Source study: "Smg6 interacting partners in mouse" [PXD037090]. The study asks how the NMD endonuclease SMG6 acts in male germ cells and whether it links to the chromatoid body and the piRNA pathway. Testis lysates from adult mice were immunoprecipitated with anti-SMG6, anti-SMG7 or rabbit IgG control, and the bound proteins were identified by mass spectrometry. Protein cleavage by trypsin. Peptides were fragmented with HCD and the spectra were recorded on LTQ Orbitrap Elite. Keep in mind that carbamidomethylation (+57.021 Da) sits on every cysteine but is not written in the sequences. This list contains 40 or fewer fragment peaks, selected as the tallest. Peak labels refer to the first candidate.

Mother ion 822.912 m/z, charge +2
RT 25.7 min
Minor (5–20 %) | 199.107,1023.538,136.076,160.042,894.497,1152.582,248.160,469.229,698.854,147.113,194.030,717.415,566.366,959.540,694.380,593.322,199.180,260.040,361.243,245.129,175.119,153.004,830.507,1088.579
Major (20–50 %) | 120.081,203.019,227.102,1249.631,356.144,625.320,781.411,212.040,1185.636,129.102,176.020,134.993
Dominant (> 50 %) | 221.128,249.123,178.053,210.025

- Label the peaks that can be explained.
  immonium F 120.08
y_1-H2O 129.10
y_1 147.11
internal PE-CO 199.11
a_2 221.13
internal PE 227.10
internal FP 245.13
y_2 248.16
b_2 249.12
internal PEE 356.14
y_3 361.24
internal PEEI 469.23
y_11-CH4SO(2+) 593.32
y_11(2+) 625.32
y_6 694.38
y_12(2+) 698.85
y_7-CH4SO 717.42
y_7 781.41
y_8 894.50
y_9-CH4SO 959.54
y_9 1023.54
y_10-CH4SO 1088.58
y_10 1152.58
y_11-CH4SO 1185.64
y_11 1249.63

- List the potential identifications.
  TFFPEEISSM[Oxidation]VLTK (confidence 99%)

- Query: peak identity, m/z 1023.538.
  Peak m/z 1023.538 -> y_9: the last 9 residues (EISSMVLTK), charge 1+.